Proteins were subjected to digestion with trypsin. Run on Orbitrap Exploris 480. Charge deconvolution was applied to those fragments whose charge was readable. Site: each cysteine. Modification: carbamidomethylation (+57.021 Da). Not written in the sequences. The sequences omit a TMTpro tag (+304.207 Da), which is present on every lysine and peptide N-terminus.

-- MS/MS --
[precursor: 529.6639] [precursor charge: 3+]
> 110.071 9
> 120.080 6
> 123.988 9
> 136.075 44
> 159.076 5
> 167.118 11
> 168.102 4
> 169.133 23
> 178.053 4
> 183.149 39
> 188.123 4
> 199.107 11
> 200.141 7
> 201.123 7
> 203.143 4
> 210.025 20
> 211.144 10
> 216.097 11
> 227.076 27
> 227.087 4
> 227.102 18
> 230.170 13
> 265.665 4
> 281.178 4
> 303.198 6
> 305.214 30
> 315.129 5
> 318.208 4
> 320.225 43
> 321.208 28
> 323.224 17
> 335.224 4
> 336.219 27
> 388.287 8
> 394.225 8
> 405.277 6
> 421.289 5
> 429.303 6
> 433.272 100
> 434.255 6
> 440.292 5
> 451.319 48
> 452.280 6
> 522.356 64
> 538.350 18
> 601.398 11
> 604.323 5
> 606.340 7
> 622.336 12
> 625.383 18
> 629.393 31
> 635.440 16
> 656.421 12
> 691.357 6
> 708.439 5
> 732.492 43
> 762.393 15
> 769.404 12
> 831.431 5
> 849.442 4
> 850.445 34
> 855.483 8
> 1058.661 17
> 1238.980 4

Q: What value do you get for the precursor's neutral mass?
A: With 1.00728 as the proton mass, (m/z − 1.00728) × 3 = 1585.970 Da.

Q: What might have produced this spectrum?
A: QPVPEPIAK (99%)

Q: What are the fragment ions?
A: 305.21 [whole tag], 405.28 [a1], 433.27 [b1], 451.32 [y1], 522.36 [y2], 601.40 [a3], 629.39 [b3], 635.44 [y3], 708.44 [b4-H2O], 732.49 [y4], 855.48 [b5]